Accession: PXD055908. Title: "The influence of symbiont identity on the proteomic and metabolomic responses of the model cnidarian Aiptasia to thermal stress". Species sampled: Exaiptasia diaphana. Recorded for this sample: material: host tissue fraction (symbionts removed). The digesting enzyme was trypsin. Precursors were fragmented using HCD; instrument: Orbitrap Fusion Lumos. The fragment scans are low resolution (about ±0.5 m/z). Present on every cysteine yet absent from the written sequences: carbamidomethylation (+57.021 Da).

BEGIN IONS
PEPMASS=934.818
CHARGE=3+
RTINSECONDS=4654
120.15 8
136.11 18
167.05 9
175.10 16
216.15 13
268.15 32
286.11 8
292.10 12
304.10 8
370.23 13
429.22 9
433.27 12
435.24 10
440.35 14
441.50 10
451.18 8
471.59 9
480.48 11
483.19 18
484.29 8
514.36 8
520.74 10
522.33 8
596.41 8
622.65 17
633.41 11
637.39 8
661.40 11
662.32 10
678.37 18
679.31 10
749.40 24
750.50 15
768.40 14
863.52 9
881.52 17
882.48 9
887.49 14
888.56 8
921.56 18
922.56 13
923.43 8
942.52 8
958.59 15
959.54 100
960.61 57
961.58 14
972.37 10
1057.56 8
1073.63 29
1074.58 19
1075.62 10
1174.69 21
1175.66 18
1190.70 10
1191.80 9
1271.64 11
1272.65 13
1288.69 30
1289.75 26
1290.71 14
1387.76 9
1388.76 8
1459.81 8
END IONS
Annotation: 175.10: y1; 435.24: y3; 678.37: y5; 749.40: y6; 959.54: y8; 480.48: y8^2; 1073.63: y9; 1174.69: y10; 1288.69: y11; 1387.76: y12; 304.10: y2-H2O; 942.52: y8-NH3; 1271.64: y11-NH3; 120.15: Imm-F; 136.11: Imm-Y; 679.31: y5 13C; 750.50: y6 13C; 960.61: y8 13C; 1074.58: y9 13C; 1175.66: y10 13C; 1289.75: y11 13C; 1388.76: y12 13C
Likeliest peptide: ATPSTPGSQILYQAVNTNPLANELFR
Confidence: good, 90%
Cleavages seen: 9 of 25
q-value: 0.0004
From protein: Uncharacterized protein (A0A913X7I8)
Taxon: Exaiptasia diaphana
Observed mass: 2801.432 Da
Order not fixed by the main ion series: A1-A14, P19-L20, N22-E23, L24-F25